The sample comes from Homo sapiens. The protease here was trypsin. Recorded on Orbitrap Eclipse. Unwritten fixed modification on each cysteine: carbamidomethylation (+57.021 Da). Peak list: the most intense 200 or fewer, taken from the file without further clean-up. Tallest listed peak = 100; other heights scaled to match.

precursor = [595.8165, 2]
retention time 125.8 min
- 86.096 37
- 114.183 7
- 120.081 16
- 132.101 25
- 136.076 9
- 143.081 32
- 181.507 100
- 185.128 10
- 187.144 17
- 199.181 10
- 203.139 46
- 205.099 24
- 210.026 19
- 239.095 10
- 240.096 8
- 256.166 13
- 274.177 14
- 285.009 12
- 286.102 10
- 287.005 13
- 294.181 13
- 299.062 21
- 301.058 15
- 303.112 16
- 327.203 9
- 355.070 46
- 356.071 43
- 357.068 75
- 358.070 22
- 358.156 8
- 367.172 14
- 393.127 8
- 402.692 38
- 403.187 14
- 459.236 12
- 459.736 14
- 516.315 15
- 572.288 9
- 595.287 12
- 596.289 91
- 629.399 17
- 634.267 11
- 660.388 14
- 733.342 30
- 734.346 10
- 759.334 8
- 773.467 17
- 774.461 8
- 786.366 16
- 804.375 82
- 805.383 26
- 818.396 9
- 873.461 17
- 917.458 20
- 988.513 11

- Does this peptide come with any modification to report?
  Modifications to report: none.

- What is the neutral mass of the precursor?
  In daltons, 1189.618, from (m/z − 1.00728) × 2.

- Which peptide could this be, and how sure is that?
  TMCLQVAIAAL - very strong, 99%

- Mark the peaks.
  [(86.096, "immonium L/I"), (132.101, "y1"), (185.128, "y2-18"), (203.139, "y2"), (205.099, "a2"), (256.166, "y3-18"), (274.177, "y3"), (327.203, "int AIAA"), (393.127, "b3"), (634.267, "b5"), (733.342, "b6"), (734.346, "b6 M+1"), (786.366, "b7-18"), (804.375, "b7"), (805.383, "b7 M+1"), (917.458, "b8")]

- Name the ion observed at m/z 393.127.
  The signal at m/z 393.127 corresponds to b3, namely the first 3 residues (TMC), charge 1+.